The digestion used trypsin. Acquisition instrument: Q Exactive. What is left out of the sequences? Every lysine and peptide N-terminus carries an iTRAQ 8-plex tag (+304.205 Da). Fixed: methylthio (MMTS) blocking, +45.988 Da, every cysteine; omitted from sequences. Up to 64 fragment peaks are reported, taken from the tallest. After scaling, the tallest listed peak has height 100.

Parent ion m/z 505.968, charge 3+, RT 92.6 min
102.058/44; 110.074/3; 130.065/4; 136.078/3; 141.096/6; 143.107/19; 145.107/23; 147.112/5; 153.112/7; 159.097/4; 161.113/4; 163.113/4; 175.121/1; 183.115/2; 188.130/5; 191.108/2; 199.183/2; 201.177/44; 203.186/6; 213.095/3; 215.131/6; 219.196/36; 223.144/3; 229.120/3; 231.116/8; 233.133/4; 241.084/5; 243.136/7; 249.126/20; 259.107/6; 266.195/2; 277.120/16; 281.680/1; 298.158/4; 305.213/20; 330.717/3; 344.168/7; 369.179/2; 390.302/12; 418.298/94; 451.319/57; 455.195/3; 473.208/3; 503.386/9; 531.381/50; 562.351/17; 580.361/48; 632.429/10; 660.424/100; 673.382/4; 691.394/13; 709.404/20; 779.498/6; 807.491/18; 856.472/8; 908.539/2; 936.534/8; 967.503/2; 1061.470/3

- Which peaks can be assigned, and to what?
  y1 451.319
y2 580.361
y3 709.404
y4 856.472
b1 418.298
b2 531.381
b3 660.424
b4 807.491
b5 936.534
y2-H2O 562.351
y2-H2O^2+ 281.680
y3-H2O 691.394
y5-H2O 967.503
a1 390.302
a2 503.386
a3 632.429
a4 779.498
a5 908.539
internal LE 243.136
internal EF-CO 249.126
internal EF-H2O 259.107
internal EF 277.120
intact tag 305.213

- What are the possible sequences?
  ILEFEEK [very strong, 99%]

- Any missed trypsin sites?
  No.

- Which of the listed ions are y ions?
  y1, y2, y3 and y4.

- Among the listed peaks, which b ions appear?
  b1, b2, b3, b4 and b5.

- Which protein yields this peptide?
  Putative spleen exonuclease (Lalb_Chr01g0009291, A0A6A4R241, Lupinus albus), residues 416 to 422.